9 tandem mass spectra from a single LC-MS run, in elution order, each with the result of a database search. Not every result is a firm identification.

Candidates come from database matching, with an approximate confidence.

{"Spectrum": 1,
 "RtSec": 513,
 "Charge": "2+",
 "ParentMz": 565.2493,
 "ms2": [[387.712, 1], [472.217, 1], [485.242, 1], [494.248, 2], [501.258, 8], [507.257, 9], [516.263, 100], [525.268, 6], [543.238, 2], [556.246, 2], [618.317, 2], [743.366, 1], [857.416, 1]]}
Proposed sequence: TSS[Phospho]RESLNR - 0.40; else TS[Phospho]SRESLNR - 0.30; else T[Phospho]SSRESLNR - 0.20
The doubt is over which residue is modified.
What each peak is for the first candidate: 387.712 (y6^2); 516.263 (p-H3PO4^2); 556.246 (p-H2O^2); 618.317 (y5); 743.366 (b7-H3PO4); 857.416 (b8-H3PO4)

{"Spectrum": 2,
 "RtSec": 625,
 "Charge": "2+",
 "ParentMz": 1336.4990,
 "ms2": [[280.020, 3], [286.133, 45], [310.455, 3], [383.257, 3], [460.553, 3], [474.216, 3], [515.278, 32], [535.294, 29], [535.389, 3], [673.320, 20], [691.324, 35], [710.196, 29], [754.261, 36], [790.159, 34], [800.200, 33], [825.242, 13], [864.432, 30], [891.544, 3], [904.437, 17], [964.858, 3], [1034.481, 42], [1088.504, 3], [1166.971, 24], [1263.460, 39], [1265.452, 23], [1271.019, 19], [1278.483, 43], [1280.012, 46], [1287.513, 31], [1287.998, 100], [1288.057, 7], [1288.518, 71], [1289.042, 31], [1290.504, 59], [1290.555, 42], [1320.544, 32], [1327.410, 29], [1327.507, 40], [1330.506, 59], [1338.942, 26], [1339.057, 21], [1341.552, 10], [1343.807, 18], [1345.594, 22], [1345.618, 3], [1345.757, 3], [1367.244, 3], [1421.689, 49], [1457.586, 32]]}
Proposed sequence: no confident match

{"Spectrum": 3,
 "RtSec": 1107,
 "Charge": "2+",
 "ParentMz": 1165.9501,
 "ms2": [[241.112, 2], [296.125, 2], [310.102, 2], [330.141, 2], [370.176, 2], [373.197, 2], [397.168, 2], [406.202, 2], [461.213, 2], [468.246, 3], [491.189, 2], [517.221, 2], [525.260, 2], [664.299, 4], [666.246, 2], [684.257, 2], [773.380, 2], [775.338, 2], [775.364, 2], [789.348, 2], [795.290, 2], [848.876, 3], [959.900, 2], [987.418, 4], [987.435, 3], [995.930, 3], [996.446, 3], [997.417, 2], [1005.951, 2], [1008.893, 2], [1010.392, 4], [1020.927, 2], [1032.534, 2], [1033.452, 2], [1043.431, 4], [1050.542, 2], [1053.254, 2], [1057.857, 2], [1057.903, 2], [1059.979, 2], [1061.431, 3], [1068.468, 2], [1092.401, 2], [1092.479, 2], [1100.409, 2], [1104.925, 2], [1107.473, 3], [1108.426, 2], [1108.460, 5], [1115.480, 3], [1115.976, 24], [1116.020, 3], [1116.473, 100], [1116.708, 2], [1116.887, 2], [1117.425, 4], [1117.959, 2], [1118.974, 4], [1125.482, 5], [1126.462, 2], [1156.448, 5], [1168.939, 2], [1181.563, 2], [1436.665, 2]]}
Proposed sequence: unassigned

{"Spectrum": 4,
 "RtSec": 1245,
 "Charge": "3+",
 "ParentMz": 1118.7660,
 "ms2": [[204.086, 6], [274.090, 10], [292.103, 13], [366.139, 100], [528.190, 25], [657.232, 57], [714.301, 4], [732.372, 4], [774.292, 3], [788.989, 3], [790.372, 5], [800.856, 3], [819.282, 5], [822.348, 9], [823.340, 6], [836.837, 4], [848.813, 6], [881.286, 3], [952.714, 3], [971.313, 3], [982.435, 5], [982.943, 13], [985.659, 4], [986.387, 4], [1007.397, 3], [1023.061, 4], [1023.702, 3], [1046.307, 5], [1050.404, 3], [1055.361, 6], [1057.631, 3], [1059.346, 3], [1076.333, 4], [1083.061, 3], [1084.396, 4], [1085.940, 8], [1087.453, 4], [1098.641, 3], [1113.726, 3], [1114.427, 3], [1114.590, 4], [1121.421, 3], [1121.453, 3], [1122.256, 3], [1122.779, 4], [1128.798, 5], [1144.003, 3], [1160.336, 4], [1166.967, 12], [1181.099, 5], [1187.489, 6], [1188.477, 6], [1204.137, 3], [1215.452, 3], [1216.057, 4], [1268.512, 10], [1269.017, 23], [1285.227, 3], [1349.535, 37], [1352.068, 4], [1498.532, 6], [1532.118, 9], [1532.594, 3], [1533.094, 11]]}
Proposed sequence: unidentified

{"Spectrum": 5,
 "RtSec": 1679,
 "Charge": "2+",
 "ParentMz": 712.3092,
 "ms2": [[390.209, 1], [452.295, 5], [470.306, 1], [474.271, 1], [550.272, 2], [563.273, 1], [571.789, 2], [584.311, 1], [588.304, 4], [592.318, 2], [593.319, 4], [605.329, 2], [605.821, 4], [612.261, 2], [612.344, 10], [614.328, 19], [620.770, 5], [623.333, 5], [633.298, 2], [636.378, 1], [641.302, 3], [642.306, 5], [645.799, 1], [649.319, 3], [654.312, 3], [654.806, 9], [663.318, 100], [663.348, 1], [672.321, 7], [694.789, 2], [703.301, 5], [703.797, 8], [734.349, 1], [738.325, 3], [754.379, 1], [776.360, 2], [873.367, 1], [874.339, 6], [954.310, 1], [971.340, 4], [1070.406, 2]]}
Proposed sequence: no peptide assigned

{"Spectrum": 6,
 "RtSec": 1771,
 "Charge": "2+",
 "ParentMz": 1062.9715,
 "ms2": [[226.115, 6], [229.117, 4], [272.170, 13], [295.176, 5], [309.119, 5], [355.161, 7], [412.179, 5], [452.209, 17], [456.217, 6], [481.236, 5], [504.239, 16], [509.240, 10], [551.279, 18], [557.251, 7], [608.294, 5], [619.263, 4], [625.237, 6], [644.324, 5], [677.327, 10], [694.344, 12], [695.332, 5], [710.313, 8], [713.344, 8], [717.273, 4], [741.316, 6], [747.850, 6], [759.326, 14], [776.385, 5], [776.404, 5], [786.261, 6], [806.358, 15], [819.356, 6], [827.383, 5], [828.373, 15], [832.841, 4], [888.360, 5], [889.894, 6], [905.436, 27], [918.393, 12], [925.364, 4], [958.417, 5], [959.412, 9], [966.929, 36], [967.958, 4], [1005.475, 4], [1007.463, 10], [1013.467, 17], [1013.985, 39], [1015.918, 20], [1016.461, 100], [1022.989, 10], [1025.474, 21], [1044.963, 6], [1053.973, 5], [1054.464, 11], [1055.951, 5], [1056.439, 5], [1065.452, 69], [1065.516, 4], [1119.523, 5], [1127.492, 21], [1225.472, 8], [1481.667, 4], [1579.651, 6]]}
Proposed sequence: unidentified

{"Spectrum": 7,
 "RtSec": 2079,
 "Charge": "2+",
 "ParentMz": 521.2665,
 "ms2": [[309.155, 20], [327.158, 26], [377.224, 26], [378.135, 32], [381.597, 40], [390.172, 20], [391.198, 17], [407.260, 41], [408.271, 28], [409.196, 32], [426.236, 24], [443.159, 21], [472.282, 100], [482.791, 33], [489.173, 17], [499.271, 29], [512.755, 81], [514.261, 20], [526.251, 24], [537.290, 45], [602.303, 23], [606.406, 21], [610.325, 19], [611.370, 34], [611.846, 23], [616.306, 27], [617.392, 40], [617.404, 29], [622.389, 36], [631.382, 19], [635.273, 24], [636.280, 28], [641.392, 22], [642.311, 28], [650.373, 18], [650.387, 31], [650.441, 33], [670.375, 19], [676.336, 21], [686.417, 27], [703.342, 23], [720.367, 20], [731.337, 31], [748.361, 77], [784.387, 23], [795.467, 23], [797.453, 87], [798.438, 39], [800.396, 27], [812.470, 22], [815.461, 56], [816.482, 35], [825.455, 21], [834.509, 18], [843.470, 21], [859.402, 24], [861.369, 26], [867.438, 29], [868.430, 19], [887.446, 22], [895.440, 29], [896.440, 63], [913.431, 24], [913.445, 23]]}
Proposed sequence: KES[Phospho]PLLFK - 0.80
What each peak is: 407.260 (y3); 472.282 (p-H3PO4^2); 512.755 (p-NH3^2); 617.404 (y5); 635.273 (b5); 650.387 (b6-H3PO4); 686.417 (y6-H3PO4); 720.367 (a6); 731.337 (b6-NH3); 748.361 (b6); 784.387 (y6); 797.453 (b7-H3PO4); 815.461 (y7-H3PO4); 867.438 (a7); 895.440 (b7); 913.445 (y7)

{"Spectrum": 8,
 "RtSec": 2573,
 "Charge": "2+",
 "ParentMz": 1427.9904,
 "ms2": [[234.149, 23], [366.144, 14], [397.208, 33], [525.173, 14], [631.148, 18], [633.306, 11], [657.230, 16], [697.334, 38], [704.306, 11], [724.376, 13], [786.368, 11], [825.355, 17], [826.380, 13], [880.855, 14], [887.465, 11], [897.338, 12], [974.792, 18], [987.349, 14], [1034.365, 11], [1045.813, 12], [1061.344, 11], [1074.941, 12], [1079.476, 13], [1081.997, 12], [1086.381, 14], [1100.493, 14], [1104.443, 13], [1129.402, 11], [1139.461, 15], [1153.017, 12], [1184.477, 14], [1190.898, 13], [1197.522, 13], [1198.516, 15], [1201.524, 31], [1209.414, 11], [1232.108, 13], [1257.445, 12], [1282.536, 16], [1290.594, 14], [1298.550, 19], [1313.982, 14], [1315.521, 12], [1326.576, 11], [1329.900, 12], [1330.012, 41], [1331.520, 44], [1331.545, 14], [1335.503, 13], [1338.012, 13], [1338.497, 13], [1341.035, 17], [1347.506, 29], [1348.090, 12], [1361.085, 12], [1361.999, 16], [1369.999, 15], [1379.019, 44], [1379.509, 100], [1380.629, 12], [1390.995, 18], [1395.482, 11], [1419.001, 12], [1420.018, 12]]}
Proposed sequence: not identified

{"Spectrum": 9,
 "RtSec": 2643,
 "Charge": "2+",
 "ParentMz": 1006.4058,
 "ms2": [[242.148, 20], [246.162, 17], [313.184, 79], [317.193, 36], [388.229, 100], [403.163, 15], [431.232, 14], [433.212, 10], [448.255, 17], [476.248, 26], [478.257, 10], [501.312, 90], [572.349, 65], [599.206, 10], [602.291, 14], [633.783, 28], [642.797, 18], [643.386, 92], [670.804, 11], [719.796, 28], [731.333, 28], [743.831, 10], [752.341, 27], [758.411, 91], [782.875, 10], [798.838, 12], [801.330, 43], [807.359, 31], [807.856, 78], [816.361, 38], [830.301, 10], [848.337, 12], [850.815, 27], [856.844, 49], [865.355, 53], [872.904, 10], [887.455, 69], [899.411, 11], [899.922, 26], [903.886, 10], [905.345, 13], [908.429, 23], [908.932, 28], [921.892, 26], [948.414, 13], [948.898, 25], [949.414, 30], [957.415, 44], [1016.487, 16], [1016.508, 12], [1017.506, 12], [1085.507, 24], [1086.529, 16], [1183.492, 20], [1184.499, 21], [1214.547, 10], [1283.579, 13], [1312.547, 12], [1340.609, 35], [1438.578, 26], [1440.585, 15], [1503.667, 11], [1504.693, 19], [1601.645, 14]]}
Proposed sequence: not identified

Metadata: The sample was taken from Homo sapiens. Proteogenomic study of adenocarcinoma of the esophagogastric junction (AEG), profiling the proteome and phosphoproteome of tumor tissues and paired normal adjacent tissues from 103 untreated patients. Tumor versus normal differences and proteomic subtypes of tumors were examined. Digestion enzyme: trypsin. Data were collected on autoflex.